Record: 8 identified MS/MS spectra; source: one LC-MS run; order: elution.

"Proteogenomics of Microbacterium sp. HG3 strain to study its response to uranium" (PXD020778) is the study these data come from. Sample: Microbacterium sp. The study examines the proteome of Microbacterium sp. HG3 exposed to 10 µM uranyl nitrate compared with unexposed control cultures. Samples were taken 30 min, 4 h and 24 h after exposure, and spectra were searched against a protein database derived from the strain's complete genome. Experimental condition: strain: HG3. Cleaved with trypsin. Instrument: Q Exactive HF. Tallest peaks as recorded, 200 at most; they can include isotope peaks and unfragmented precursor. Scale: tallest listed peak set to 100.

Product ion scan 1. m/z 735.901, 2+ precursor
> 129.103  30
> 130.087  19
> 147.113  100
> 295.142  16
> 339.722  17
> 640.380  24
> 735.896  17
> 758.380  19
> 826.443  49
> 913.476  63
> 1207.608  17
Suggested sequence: RGVLVDADSPQSVK (prob. 0.90)
Fragment annotation: y1-H2O at 129.10 | y1-NH3 at 130.09 | y1 at 147.11 | b6 at 640.38 | precursor^2+ at 735.90 | b8 at 826.44 | b9 at 913.48 | b12-H2O at 1207.61

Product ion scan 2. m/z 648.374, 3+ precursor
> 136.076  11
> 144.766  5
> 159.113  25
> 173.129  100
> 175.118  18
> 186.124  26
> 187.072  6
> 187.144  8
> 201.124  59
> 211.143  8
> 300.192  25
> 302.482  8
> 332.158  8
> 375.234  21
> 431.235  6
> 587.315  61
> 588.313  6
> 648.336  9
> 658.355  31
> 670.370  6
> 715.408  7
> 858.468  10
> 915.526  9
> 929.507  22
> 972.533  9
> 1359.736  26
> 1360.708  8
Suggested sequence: TVVVGKPAYVASLAPDTVR (prob. 0.99)
Fragment annotation: immonium Y at 136.08 | a2 at 173.13 | y1 at 175.12 | internal GK at 186.12 | b2 at 201.12 | b3 at 300.19 | y3 at 375.23 | y5 at 587.32 | y6 at 658.36 | y8 at 858.47 | b9 at 915.53 | y9 at 929.51 | y13 at 1359.74

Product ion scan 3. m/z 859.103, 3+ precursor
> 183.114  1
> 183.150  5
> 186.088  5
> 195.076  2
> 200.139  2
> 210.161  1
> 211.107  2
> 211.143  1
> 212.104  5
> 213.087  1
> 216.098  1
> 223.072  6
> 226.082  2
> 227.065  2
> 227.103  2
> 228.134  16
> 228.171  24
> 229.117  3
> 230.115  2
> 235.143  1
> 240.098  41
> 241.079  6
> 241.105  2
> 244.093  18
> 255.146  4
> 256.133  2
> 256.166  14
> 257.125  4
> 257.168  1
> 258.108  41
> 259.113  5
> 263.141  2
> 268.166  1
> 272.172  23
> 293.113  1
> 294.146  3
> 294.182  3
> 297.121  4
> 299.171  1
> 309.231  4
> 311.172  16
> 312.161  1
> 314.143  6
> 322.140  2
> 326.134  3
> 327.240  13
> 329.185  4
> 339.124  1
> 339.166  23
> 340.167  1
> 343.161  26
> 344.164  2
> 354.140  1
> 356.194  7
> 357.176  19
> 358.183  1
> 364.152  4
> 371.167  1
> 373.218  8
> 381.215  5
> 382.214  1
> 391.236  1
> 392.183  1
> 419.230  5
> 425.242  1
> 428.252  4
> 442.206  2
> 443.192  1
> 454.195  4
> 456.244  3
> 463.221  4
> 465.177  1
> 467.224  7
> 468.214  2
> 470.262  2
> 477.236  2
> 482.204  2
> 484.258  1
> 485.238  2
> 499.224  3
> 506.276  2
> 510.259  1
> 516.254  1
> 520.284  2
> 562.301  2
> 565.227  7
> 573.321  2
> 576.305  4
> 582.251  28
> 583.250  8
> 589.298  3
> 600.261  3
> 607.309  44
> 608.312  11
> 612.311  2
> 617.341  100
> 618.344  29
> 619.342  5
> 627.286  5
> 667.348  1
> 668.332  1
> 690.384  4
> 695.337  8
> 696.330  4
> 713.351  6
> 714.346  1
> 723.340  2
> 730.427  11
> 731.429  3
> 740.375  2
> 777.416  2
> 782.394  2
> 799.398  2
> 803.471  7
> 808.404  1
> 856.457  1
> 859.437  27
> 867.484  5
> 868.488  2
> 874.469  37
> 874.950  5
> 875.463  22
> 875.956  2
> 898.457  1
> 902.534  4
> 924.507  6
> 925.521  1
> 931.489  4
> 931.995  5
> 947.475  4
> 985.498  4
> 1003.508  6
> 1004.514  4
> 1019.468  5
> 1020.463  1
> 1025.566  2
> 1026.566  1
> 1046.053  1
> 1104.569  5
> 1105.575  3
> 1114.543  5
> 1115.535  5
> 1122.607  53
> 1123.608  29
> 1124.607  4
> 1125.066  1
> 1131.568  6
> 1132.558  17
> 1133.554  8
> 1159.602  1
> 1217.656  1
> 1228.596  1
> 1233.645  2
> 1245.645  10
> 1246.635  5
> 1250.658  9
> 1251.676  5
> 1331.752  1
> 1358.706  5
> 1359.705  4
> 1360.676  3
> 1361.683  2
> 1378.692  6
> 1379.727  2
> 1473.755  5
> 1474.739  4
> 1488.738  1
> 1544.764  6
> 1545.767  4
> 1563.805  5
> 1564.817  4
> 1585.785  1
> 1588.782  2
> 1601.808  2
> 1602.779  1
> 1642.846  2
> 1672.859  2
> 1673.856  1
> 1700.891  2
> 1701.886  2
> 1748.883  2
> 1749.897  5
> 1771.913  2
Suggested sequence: EQVQDIIGQGQQQPTGHIPFTPR via the M+1 peak (prob. 0.90)
Fragment annotation: internal IP-CO at 183.15 | internal GQ at 186.09 | internal QV-CO at 200.14 | internal IP at 211.14 | internal QD-CO at 216.10 | internal QV at 228.13 | internal DI at 229.12 | a2 at 230.12 | b2-H2O at 240.10 | b2-NH3 at 241.08 | internal QD at 244.09 | y2-NH3 at 255.15 | internal QQ at 257.13 | b2 at 258.11 | b2 13C at 259.11 | y2 at 272.17 | internal IGQ at 299.17 | internal QGQ at 314.14 | a3 at 329.19 | b3-H2O at 339.17 | b3-H2O 13C at 340.17 | internal VQD at 343.16 | internal VQD 13C at 344.16 | y3-NH3 at 356.19 | b3 at 357.18 | b3 13C at 358.18 | internal GQGQ at 371.17 | y3 at 373.22 | y7-H2O^2+ at 425.24 | internal QGQQ at 442.21 | internal VQDI at 456.24 | b4-H2O at 467.22 | b4-NH3 at 468.21 | internal QDII at 470.26 | b4 at 485.24 | internal PTGHI at 506.28 | y4 at 520.28 | b5-H2O at 582.25 | b5-H2O 13C at 583.25 | b5 at 600.26 | y5 at 617.34 | y5 13C at 618.34 | y5 13C2 at 619.34 | b6-H2O at 695.34 | b6-NH3 at 696.33 | b6 at 713.35 | y6 at 730.43 | y6 13C at 731.43 | y14^2+ at 782.39 | y7 at 867.48 | y7 13C at 868.49 | y16^2+ at 874.95 | y8 at 924.51 | y17^2+ at 931.49 | y17^2+ 13C at 932.00 | y9 at 1025.57 | y9 13C at 1026.57 | y10 at 1122.61 | y10 13C at 1123.61 | y10 13C2 at 1124.61 | y11-NH3 at 1233.65 | y11 at 1250.66 | y14 at 1563.81 | y14 13C at 1564.82 | y16 at 1748.88 | y16 13C at 1749.90

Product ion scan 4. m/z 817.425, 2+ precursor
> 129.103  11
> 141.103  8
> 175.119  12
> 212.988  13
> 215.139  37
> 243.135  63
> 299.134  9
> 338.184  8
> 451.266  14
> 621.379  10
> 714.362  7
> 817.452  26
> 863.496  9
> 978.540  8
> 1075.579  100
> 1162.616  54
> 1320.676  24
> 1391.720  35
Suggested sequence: IEAGTSPDEIAVLYR (prob. 0.99)
Fragment annotation: y1 at 175.12 | a2 at 215.14 | b2 at 243.14 | y2 at 338.18 | y3 at 451.27 | y5 at 621.38 | y7 at 863.50 | y8 at 978.54 | y9 at 1075.58 | y10 at 1162.62 | y12 at 1320.68 | y13 at 1391.72

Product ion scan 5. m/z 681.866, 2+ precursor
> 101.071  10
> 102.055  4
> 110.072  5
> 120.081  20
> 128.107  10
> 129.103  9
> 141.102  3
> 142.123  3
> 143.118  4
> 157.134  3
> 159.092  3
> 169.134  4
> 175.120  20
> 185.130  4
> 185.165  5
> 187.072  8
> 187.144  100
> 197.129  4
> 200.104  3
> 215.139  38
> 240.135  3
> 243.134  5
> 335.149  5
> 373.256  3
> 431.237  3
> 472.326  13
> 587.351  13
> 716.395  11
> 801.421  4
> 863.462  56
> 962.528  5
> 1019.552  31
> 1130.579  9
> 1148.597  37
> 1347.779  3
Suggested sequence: TLEGVFEDVVVR (prob. 0.99)
Fragment annotation: immonium E at 102.06 | immonium F at 120.08 | y1 at 175.12 | internal EG at 187.07 | a2 at 187.14 | b2-H2O at 197.13 | b2 at 215.14 | internal LE at 243.13 | y3 at 373.26 | y4 at 472.33 | y5 at 587.35 | y6 at 716.40 | y7 at 863.46 | y8 at 962.53 | y9 at 1019.55 | y10-H2O at 1130.58 | y10 at 1148.60

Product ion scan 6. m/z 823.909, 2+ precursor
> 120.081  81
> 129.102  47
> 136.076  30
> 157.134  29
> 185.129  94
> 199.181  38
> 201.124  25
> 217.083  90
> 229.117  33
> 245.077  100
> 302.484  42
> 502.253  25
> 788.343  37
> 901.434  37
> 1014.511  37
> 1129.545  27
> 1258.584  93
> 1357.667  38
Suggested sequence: TDEDKAGALLDEVLAS (prob. 0.90)
Fragment annotation: b2 at 217.08 | b8 at 788.34 | b9 at 901.43 | b10 at 1014.51 | b11 at 1129.55 | b12 at 1258.58 | b13 at 1357.67

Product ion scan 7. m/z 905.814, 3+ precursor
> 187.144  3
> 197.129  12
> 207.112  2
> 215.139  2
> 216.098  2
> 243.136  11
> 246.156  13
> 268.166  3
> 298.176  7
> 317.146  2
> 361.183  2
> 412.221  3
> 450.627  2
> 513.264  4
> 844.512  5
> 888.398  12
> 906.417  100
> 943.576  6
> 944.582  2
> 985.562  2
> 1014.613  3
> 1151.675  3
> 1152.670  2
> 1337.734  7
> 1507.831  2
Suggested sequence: GIPVTNTPGANADAVADHAVGLMLAALR (prob. 0.90)
Fragment annotation: b3 at 268.17 | internal PVT at 298.18 | internal TNT at 317.15 | internal PVTN at 412.22 | internal PVTNT at 513.26 | y8 at 844.51 | y9 at 943.58 | y9 13C at 944.58 | y10 at 1014.61 | y11 at 1151.68 | y11 13C at 1152.67 | y13 at 1337.73 | y15 at 1507.83

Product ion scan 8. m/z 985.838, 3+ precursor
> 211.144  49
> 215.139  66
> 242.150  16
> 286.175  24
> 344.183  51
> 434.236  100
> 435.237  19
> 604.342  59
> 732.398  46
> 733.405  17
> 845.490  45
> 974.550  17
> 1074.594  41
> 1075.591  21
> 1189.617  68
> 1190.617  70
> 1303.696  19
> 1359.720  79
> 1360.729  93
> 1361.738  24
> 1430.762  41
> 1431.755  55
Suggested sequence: TLAGTM(ox)TDAATYGAALAGIDTQIQAVSTAR (prob. 0.90)
Fragment annotation: b2 at 215.14 | internal QI at 242.15 | b3 at 286.18 | y4 at 434.24 | y4 13C at 435.24 | y6 at 604.34 | y7 at 732.40 | y7 13C at 733.41 | y8 at 845.49 | y10 at 1074.59 | y10 13C at 1075.59 | y11 at 1189.62 | y11 13C at 1190.62 | y13 at 1359.72 | y13 13C at 1360.73 | y13 13C2 at 1361.74 | y14 at 1430.76 | y14 13C at 1431.76